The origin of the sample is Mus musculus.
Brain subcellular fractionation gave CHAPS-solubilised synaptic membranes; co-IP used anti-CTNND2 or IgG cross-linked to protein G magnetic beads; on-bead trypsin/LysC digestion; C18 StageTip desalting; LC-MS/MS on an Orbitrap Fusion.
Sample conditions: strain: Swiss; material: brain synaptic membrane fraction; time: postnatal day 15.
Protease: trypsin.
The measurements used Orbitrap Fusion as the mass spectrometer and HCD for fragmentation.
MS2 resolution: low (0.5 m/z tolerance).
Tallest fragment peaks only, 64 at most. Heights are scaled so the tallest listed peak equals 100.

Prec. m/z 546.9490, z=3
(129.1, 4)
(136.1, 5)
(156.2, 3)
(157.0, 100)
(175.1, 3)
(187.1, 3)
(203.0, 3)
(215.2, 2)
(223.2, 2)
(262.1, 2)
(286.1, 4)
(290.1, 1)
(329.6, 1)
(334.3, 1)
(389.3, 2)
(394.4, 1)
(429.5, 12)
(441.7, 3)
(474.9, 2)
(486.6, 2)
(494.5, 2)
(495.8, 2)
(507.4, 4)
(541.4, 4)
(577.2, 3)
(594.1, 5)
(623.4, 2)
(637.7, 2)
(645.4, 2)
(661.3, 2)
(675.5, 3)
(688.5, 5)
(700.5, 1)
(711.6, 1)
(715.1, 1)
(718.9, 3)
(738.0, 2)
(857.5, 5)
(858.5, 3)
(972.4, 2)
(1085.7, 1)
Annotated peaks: 129.1 = y1-H2O | 136.1 = Y immonium | 175.1 = a2 | 203.0 = b2 | 429.5 = y7++ | 594.1 = y10++ | 675.5 = y11++ | 718.9 = y12++ | 857.5 = y7 | 858.5 = y7 iso1 | 972.4 = y8
Match: SDSYTLDPDTLRKK
Assignment confidence: 99%
Mods: none | Chemical formula: C70H115N19O26 | Calculated mass: 1637.8261 Da | Error: -0.5 ppm | Intensity explained: 22% | Bond coverage: 5 of 13 | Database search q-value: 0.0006 | Protein match: E3 ubiquitin-protein ligase MYCBP2 (Mycbp2, Q7TPH6) | Protein's organism: Mus musculus | Order taken from the database: S1-D2, T5-L6, P8-K14